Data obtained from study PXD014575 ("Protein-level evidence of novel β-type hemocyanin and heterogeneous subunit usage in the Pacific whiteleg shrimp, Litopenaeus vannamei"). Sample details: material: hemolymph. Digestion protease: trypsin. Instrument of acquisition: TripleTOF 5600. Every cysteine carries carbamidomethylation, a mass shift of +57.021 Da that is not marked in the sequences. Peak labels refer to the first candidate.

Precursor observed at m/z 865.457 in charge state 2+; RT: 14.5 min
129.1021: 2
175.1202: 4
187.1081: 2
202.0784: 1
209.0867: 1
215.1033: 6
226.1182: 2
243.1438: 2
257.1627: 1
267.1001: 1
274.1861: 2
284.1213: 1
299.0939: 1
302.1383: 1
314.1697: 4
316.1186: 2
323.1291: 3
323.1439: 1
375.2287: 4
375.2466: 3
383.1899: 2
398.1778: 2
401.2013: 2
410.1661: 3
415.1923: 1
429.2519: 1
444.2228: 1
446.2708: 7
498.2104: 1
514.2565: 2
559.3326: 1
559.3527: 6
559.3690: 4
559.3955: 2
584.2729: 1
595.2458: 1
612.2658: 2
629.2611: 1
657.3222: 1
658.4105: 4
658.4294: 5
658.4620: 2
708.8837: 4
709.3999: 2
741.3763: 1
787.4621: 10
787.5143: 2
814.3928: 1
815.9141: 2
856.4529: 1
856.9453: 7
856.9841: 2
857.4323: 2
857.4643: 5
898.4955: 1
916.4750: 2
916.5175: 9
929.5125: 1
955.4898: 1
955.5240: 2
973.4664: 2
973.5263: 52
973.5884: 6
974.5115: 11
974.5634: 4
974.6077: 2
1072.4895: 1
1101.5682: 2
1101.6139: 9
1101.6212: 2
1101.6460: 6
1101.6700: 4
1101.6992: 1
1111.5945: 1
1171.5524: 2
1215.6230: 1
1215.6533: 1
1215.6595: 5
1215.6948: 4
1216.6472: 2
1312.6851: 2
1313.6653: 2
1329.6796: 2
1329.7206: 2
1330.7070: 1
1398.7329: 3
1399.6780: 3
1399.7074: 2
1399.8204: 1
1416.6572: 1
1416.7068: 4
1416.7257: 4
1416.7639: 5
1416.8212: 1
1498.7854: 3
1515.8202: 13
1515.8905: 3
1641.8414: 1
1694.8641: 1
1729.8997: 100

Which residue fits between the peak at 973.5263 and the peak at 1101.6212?
The residue matching the gap of 128.0949 is lysine (K), residue mass 128.0950.

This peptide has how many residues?
16 amino acid residues.

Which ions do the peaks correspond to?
{"175.12": "y1", "187.11": "a2", "215.10": "b2", "243.14": "int(NK)", "257.16": "y2-NH3", "274.19": "y2", "314.17": "b3", "375.23": "y3", "383.19": "b4-H2O", "401.20": "b4", "415.19": "int(VSNN)", "429.25": "y4-NH3", "446.27": "y4", "498.21": "b5-NH3", "559.35": "y5", "612.27": "b6-NH3", "658.43": "y6", "708.88": "y13++", "787.46": "y7", "814.39": "b8", "815.91": "y15++", "856.45": "precursor-H2O++", "856.95": "precursor-NH3++", "898.50": "y8-H2O", "916.52": "y8", "955.52": "y9-H2O", "973.53": "y9", "1072.49": "b10", "1101.62": "y10", "1171.55": "b11", "1215.66": "y11", "1312.69": "y12-NH3", "1329.72": "y12", "1398.73": "y13-H2O", "1399.71": "y13-NH3", "1416.73": "y13", "1498.79": "y14-NH3", "1515.82": "y14", "1729.90": "precursor"}

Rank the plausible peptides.
VDVSNNKGEEVLATVR (99%)

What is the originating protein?
Hemocyanin subunit L1 (A0A059TGC6), residues 487 to 502; the same sequence is also encoded elsewhere (other genes: 1).

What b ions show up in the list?
b2, b3, b4, b8, b10 and b11.

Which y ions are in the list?
y1, y2, y3, y4, y5, y6, y7, y8, y9, y10, y11, y12, y13, y14 and y15.

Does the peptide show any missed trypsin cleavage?
1; cleavage was missed after K7.